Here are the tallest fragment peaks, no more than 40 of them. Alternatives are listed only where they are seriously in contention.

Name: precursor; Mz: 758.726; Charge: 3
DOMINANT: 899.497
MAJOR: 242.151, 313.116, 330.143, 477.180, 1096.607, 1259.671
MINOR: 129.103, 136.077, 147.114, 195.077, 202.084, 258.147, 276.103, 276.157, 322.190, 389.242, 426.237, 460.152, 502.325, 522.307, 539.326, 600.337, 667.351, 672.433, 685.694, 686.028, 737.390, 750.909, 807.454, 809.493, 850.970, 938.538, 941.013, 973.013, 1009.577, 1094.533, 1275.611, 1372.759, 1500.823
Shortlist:
- SNQM[Oxidation]PSLGALYSAEHGLLLEK (99%)
Modifications: oxidation on M4; Intensity explained: 84%; Backbone bonds with an ion: 17 of 20; Organism: Homo sapiens; Observed mass: 2273.156 Da; Order taken from the database: S1-N2, G8-A9, G16-L17
Explained peaks:
147.114 y1 +K
276.157 y2 +E
389.242 y3 +L
502.325 y4 +L
672.433 y6 +GL
809.493 y7 +H
938.538 y8 +E
1009.577 y9 +A
1096.607 y10 +S
1259.671 y11 +Y
1372.759 y12 +L
1500.823 y14 +GA
750.909 y14 2+
807.454 y15 2+ +L
850.970 y16 2+ +S
899.497 y17 2+ +P
973.013 y18 2+ +M[Oxidation]
202.084 b2 +SN
330.143 b3 +Q
477.180 b4 +M[Oxidation]
129.103 y1-H2O
258.147 y2-H2O
941.013 y18-CH4SO 2+
313.116 b3-NH3
460.152 b4-NH3
737.390 p-CH4SO 3+
242.151 int. LGA
276.103 int. QM[Oxidation]
426.237 int. PSLGA
136.077 Imm-Y

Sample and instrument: Taxon: Homo sapiens. The peptides come from proteins digested with trypsin. Fragmentation technique: HCD.